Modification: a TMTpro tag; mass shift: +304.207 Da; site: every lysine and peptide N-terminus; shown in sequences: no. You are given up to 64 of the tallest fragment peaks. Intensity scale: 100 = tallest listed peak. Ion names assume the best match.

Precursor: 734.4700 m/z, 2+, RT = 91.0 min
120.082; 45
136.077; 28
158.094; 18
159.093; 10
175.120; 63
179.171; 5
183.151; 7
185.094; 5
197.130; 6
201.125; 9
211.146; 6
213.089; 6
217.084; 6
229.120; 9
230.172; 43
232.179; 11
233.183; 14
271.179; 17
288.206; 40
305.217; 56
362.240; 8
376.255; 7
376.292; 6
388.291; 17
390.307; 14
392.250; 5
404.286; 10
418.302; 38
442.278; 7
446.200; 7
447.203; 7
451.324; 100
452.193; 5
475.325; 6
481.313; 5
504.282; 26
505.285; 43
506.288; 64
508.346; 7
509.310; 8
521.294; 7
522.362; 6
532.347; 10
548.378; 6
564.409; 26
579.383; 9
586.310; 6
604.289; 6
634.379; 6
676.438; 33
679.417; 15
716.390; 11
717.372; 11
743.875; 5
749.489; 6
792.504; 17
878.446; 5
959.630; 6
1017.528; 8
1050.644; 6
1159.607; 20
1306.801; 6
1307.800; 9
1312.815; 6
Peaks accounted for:
120.082  imm. F
305.217  tag ion
390.307  a1
418.302  b1
451.324  y1
532.347  b2
579.383  y2
676.438  y3
679.417  b3
792.504  b4
1050.644  y6
ID: LNFLPQK
Match probability: 98%
Other contenders: none
Modifications: only the fixed ones; Formula: C57[13C]14H116N12[15N]4O16; Error: +10.1 ppm; Protein match: Ribosome biogenesis protein BOP1 (Bop1, P97452); Taxon: Mus musculus; Measured neutral mass: 1466.925 Da; Residues whose order the peaks leave open: none

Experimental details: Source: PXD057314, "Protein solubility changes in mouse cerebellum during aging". The analysed material came from Mus musculus. Sample conditions: run type: fraction series; material: cerebellum; fraction: 42. The protease here was trypsin. Recorded with HCD fragmentation (instrument: Orbitrap Exploris 480).